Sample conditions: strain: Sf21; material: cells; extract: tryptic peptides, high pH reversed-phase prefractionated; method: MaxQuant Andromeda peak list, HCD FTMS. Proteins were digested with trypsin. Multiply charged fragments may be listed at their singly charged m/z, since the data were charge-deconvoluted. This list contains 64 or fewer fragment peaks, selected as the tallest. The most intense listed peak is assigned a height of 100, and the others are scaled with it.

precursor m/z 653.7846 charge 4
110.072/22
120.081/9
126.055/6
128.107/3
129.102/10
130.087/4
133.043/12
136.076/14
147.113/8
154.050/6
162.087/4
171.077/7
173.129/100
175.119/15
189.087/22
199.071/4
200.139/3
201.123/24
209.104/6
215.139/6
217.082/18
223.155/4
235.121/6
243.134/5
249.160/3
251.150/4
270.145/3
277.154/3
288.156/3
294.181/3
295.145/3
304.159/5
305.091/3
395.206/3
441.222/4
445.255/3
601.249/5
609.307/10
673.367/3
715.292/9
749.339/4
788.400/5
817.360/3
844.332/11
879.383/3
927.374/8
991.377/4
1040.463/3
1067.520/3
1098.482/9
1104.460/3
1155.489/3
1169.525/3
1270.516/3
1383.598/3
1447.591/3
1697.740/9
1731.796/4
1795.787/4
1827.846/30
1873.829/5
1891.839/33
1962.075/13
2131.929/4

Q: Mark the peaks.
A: 175.119 y1, 304.159 y2, 441.222 y3, 601.249 y4, 715.292 y5, 844.332 y6, 991.377 y7, 1104.460 y8, 1447.591 y11, 1697.740 y13, 1891.839 y15, 1098.482 y18²⁺, 201.123 b2, 288.156 b3, 927.374 y7-CH4SO, 1040.463 y8-CH4SO, 1155.489 y9-CH4SO, 1270.516 y10-CH4SO, 1383.598 y11-CH4SO, 1827.846 y15-CH4SO, 1873.829 y15-H2O, 2131.929 y18-CH4SO, 270.145 b3-H2O, 173.129 a2, 189.087 SE-CO internal, 199.071 SE-H2O internal, 217.082 SE internal, 223.155 HI-CO internal, 235.121 PH internal, 251.150 HI internal, 305.091 SGC[Carbamidomethyl] internal, 445.255 PPHI internal, 673.367 PPHIID internal, 110.072 H immonium, 133.043 C(cam) immonium

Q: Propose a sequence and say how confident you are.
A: {"SLSESGC[Carbamidomethyl]PPHIIDDLM[Oxidation]ENC[Carbamidomethyl]HER": "high, 99%"}

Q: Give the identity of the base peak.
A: The ion observed at m/z 173.129 is a2. It represents the first 2 residues (SL), charge 1+, minus CO.

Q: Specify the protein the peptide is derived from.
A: E3 ubiquitin-protein ligase NRDP1 (LOC118261957, A0A2H1VCY0, Spodoptera frugiperda), residues 232 to 253; the same sequence is also encoded elsewhere (other genes: 1).

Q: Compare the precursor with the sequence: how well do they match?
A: Using the theoretical m/z of 653.7848, one obtains an error of -0.3 ppm.